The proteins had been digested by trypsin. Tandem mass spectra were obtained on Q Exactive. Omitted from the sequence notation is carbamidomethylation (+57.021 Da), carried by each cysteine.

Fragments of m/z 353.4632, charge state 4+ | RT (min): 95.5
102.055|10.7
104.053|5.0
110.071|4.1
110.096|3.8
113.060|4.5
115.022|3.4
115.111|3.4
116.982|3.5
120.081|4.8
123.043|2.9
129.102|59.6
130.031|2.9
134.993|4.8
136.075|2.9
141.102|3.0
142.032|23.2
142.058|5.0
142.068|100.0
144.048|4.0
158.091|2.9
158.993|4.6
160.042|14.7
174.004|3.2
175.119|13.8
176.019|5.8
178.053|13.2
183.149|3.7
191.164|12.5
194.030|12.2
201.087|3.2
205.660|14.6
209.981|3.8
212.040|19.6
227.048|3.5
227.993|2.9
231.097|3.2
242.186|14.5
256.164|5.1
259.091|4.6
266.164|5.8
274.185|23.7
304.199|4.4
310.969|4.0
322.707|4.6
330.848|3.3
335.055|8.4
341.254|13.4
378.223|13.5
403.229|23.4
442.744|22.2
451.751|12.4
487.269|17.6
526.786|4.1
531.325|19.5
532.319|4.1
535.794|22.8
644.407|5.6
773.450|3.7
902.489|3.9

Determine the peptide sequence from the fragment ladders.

Taking the precursor at m/z 353.4632 with its charge of 4+, we get a neutral mass of 1409.824 Da.

For the y series, read from the C-terminus and start from water plus a proton (19.018):
y1 175.119: +156.101 = R
y2 274.185: +99.066 = V
y3 403.229: +129.044 = E
y4 531.325: +128.096 = K
y5 644.407: +113.082 = L/I
y6 773.450: +129.043 = E
y7 902.489: +129.039 = E
Delta mass, final y ion to intact peptide (MH+): 508.34 = a stretch that the mass alone does not identify

In the b series, reading runs from the N-terminus and begins at a proton (1.007):
b2 242.186: +241.179 = tentatively K + L/I, order unknown
b3 341.254: +99.068 = V

Given the precursor mass, the b ion at 341.254 and the y ion at 902.489 break bonds that are 168.10 apart: tentatively A + P, order unknown

From these steps alone: <gap 241.179>V<gap 168.10>EELKEVR. L is written for L/I.

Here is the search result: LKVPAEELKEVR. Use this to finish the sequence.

241.179: LK, 241.179 by calculation
168.10: PA, 168.090 by calculation
The peptide's calculated mass is 1409.824 Da.

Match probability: 0.99
Fragment matches: y1 175.119, y2 274.185, y3 403.229, y4 531.325, y4^2 266.164, y5 644.407, y5^2 322.707, y6 773.450, y7 902.489, y7^2 451.751, y8^2 487.269, y9^2 535.794, b2 242.186, b3 341.254, y1-NH3 158.091, y6-H2O^2 378.223, y7-H2O^2 442.744, y9-H2O^2 526.786, Imm-E 102.055